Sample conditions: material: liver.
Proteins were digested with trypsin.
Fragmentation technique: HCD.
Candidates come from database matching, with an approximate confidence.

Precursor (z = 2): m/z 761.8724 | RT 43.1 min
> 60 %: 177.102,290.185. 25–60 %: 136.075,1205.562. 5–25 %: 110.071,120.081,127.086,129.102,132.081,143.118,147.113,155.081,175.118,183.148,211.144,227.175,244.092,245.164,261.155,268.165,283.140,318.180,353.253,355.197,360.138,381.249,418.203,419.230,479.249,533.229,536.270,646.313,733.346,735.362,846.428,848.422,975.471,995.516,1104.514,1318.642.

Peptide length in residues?
The peptide is 12 residues long.

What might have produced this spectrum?
(cam)-FLTEELSLDQDR
Est. probability: 85%

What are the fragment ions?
{"Imm-F": 120.08, "y1": 175.12, "a1": 177.10, "internal DQ": 244.09, "a2": 290.19, "b2": 318.18, "internal TEE": 360.14, "y3": 418.20, "b3": 419.23, "y4": 533.23, "y5": 646.31, "y6": 733.35, "y7": 846.43, "y8": 975.47, "y9": 1104.51, "y10": 1205.56, "y11": 1318.64}

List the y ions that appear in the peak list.
y1, y3, y4, y5, y6, y7, y8, y9, y10 and y11.

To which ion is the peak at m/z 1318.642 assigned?
Ion: y11. m/z: 1318.642. Corresponds to the last 11 residues (LTEELSLDQDR), charge 1+.

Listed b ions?
b2 and b3.

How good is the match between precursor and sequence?
The calculated m/z equals 761.8728; accordingly, the error equals -0.6 ppm.